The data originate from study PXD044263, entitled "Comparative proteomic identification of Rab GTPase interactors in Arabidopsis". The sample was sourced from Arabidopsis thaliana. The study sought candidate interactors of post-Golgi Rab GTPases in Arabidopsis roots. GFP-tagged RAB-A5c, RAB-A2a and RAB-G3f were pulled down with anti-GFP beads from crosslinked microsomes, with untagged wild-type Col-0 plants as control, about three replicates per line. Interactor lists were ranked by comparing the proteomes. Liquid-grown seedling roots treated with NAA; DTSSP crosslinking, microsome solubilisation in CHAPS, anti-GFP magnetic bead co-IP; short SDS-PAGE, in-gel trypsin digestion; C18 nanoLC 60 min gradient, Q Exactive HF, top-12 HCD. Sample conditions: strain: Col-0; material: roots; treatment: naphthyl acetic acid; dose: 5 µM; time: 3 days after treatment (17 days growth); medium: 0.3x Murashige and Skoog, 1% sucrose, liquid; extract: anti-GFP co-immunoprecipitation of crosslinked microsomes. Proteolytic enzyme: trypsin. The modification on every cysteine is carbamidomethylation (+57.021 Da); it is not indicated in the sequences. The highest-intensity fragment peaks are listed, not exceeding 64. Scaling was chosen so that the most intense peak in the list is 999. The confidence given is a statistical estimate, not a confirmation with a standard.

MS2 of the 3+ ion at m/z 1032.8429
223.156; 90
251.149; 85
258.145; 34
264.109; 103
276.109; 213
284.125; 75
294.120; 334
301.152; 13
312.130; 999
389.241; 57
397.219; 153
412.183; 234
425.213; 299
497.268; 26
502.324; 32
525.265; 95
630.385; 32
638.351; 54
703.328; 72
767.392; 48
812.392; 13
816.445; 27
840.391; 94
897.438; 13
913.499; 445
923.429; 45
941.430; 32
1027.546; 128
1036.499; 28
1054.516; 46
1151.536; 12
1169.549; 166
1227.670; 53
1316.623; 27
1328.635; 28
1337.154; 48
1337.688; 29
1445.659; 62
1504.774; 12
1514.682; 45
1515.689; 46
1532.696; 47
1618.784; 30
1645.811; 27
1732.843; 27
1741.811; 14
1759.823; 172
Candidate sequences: {"SSHLPLTEFDHTLDFESLNPGEQILEK": "90%"}
Theoretical neutral mass: 3095.5088 Da
Mass error: -0.6 ppm
Bonds covered: 11 of 26
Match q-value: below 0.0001
Source protein: Hexokinase-1 (HXK1, Q42525)
Residues: 290-316
Protein's organism: Arabidopsis thaliana
Residues whose order the peaks leave open: S1-H3, P5-L13, D14-E16, S17-L18, L25-K27
Fragment assignments:
| m/z | ion |
|---|---|
| 223.156 | int. HL-CO |
| 251.149 | int. HL |
| 258.145 | y2-H2O |
| 284.125 | int. PGE |
| 294.120 | b3-H2O |
| 312.130 | b3 |
| 389.241 | y3 |
| 397.219 | a4 |
| 412.183 | int. PGEQ |
| 425.213 | b4 |
| 502.324 | y4 |
| 525.265 | int. PGEQI |
| 630.385 | y5 |
| 638.351 | int. PGEQIL |
| 703.328 | int. PLTEFD |
| 816.445 | y7 |
| 913.499 | y8 |
| 1027.546 | y9 |
| 1169.549 | b21++ |
| 1227.670 | y11 |
| 1618.784 | y14 |